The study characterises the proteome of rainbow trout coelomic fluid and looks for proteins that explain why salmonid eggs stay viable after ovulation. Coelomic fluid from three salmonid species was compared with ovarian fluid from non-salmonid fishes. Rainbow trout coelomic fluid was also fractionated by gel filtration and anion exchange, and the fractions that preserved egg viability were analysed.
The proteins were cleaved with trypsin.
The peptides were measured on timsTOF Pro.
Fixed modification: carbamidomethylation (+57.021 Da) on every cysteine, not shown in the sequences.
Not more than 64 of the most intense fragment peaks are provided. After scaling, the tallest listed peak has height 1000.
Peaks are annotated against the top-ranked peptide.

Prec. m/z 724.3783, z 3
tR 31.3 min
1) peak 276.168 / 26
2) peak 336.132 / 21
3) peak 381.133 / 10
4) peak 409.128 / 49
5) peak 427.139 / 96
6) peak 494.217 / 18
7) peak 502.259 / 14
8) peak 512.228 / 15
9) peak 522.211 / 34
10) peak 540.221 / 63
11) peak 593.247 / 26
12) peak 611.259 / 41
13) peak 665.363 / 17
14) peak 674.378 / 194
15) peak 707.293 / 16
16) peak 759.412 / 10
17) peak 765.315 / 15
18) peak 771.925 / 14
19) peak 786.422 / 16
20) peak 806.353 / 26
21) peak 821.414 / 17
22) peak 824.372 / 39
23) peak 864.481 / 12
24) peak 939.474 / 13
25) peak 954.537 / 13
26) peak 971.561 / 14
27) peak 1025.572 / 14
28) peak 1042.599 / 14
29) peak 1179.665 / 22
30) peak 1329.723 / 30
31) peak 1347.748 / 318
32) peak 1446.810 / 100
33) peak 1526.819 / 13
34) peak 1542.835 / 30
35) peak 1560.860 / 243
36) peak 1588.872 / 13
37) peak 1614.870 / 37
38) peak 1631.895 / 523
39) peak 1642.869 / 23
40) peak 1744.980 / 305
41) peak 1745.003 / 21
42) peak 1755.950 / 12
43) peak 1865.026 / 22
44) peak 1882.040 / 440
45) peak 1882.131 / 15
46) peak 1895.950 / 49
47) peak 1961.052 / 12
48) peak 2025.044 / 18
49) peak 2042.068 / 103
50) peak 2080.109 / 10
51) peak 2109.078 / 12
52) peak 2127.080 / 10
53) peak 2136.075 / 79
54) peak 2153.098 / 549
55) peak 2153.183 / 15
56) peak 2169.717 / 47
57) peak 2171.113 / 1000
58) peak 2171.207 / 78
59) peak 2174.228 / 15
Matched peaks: y2 at 276.168; y4 at 502.259; y6 at 759.412; y8 at 971.561; y9 at 1042.599; y10 at 1179.665; y12 at 1347.748; y12++ at 674.378; y13 at 1446.810; y14 at 1560.860; y15 at 1631.895; y16 at 1744.980; y17 at 1882.040; y18 at 2042.068; b3 at 427.139; b4 at 540.221; b5 at 611.259; b7 at 824.372; b17 at 1895.950; y8-NH3 at 954.537; y9-NH3 at 1025.572; y14-H2O at 1542.835; y14-H2O++ at 771.925; y15-NH3 at 1614.870; y16-NH3++ at 864.481; y17-NH3 at 1865.026; y18-NH3 at 2025.044; b3-H2O at 409.128; b4-H2O at 522.211; b5-H2O at 593.247; b6-H2O at 707.293; b7-H2O at 806.353; b17-H2O++ at 939.474; a4 at 512.228; p at 2171.113
ID: ECHLANVPAHAVITRPETR (prob. 99%)
Mods: only the fixed ones | Mass error: +3.0 ppm | Backbone bonds with an ion: 13 of 18 | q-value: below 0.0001 | Neutral mass: 2170.113 Da